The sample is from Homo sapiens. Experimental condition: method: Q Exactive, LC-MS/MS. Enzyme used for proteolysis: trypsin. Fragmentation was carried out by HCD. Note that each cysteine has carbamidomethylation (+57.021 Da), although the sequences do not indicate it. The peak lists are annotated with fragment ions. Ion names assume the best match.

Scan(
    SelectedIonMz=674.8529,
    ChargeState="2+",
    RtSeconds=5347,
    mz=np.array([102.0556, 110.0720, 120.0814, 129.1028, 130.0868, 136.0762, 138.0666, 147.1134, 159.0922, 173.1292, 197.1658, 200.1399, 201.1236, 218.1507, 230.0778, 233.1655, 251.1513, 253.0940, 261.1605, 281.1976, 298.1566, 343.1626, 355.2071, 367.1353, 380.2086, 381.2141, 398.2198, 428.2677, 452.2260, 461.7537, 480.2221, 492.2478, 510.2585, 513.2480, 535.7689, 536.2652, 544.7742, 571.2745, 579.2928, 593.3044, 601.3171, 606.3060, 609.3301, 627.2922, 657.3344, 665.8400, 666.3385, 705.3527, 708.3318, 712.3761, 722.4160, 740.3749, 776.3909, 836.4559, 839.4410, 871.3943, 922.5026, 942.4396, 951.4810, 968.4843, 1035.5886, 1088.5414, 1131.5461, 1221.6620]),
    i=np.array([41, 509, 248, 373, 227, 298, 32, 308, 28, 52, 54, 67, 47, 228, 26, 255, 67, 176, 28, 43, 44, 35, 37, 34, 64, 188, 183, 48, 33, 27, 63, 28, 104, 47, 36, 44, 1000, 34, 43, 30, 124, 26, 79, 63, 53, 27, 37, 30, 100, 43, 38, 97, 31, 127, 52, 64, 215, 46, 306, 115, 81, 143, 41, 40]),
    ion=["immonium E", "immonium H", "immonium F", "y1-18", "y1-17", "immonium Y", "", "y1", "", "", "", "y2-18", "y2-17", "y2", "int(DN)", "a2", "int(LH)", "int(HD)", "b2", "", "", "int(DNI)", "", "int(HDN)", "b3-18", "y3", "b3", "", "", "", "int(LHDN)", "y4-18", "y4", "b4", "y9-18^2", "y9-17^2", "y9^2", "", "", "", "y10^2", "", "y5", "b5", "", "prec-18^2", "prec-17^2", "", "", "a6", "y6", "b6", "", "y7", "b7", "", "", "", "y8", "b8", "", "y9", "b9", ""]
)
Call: FLHDNIVEYAK
Chance of being right: 99%
PTMs: none
Elemental formula: C63H93N15O18
Cleavages seen: 10 of 10
Taxon: Homo sapiens
Probable second peptide in the scan: KWLPELVEHAK, charge 2, m/z 675.39; its peaks: 355.21 y3 | 428.27 b3 | 922.50 y8 | 1035.59 y9 | 1221.66 y10